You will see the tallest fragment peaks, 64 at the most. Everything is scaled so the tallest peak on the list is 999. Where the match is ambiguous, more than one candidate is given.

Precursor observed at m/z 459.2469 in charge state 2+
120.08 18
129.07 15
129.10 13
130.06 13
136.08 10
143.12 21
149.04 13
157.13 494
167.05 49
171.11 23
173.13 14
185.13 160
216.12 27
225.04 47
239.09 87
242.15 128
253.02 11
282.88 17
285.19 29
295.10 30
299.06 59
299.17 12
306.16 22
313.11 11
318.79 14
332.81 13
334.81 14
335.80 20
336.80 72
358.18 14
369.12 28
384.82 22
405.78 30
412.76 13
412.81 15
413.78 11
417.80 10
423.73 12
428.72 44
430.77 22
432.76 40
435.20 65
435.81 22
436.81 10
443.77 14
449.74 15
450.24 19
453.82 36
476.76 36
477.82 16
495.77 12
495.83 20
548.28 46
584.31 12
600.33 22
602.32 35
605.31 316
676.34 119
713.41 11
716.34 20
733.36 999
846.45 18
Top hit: ALGAGIERM, 0.99
PTMs: none
Elemental formula: C38H68N12O12S
Precursor mass error: -0.9 ppm
Explained intensity: 70%
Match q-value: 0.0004
Source protein: Heterogeneous nuclear ribonucleoprotein M (HNRNPM, P52272)
Taxon: Homo sapiens
Fragment ions: [(129.07, "int GA"), (143.12, "int LG-CO"), (157.13, "a2"), (171.11, "int LG"), (185.13, "b2"), (242.15, "b3"), (299.17, "int LGAG"), (306.16, "y2"), (358.18, "y7-H2O^2"), (423.73, "y8^2"), (435.20, "y3"), (450.24, "precursor-H2O^2"), (548.28, "y4"), (605.31, "y5"), (676.34, "y6"), (716.34, "y7-NH3"), (733.36, "y7"), (846.45, "y8")]

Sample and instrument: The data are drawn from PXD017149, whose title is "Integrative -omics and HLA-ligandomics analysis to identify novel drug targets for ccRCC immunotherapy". Sample from Homo sapiens. The sample: material: tumor tissue; clinical group: clear cell renal cell carcinoma; extract: HLA class I peptides (W6/32 immunoprecipitation). Keep in mind that nobody digested this sample with a protease before measuring it. Instrument: LTQ Orbitrap; fragmentation: HCD.